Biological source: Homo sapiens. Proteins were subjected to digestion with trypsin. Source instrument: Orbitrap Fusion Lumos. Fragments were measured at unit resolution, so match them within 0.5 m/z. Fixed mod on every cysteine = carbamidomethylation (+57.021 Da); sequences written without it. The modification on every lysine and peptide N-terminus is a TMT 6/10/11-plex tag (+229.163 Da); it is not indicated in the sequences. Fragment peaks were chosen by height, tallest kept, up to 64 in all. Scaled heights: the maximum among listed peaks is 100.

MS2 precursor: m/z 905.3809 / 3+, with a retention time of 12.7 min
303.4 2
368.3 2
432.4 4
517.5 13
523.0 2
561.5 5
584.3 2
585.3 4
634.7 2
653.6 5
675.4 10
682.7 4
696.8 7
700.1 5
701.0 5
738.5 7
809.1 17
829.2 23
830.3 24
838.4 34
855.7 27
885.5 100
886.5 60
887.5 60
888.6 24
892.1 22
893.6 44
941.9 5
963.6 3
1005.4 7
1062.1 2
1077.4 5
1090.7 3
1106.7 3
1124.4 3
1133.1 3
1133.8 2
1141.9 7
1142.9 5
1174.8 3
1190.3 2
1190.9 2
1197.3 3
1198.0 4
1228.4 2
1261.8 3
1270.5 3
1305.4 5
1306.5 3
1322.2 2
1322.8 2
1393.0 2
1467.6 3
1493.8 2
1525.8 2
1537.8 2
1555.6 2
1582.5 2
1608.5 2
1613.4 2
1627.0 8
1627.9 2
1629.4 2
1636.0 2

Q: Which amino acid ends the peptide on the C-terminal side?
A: That is arginine (R).

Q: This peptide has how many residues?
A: Residue count: 22.

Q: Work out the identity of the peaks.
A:
* 303.4 = y_2 +QR
* 432.4 = y_3 +E
* 561.5 = y_4 +E
* 675.4 = y_5 +N
* 1005.4 = y_8 +ESN
* 1106.7 = y_9 +T
* 517.5 = b_3 +EAS
* 1493.8 = b_12
* 855.7 = b_14(2+) +DT
* 963.6 = b_16(2+) +ES
* 1141.9 = b_19(2+) +NNE
* 1270.5 = b_21(2+) +EQ
* 885.5 = b_7-NH3
* 738.5 = b_12-H2O(2+)
* 1133.1 = b_19-H2O(2+)
* 886.5 = b_7-NH3 13C

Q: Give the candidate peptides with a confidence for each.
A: EASPSNSCQDSTDTESNNEEQR
ID confidence: 0.99
Lower-ranked matches: none

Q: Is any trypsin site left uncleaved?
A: No.

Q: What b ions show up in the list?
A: b3, b12, b14, b16, b19 and b21.

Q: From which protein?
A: DNA-binding protein Ikaros (IKZF1, Q13422), residues 387 to 408.